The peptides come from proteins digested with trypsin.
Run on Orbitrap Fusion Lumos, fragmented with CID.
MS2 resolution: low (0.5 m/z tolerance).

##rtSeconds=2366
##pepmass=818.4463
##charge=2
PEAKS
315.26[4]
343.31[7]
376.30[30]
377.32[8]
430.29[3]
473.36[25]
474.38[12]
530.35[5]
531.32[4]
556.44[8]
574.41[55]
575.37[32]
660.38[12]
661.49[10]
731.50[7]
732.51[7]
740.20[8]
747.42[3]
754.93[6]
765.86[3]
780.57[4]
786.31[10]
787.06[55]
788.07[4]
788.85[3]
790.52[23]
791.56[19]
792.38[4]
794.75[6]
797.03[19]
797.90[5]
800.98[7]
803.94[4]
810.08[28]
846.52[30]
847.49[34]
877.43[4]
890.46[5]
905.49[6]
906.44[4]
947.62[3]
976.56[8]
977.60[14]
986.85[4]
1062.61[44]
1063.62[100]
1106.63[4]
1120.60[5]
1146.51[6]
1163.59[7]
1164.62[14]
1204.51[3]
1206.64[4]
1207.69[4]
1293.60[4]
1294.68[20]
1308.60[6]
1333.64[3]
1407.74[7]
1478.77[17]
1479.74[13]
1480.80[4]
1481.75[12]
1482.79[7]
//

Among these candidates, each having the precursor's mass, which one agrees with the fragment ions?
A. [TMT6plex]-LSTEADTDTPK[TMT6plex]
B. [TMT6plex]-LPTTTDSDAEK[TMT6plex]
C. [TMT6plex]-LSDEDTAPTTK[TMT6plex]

A
How many b and y ions match? 17 for A, 3 for B and 7 for C.

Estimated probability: 99%
Peak identities: 315.26 a1, 343.31 b1, 376.30 y1, 377.32 y1 13C, 430.29 b2, 473.36 y2, 531.32 b3, 556.44 y3-H2O, 574.41 y3, 660.38 b4, 731.50 b5, 790.52 y5, 846.52 b6, 905.49 y6, 906.44 y6 13C, 947.62 b7, 976.56 y7, 1062.61 b8, 1146.51 b9-NH3, 1163.59 b9, 1206.64 y9, 1293.60 y10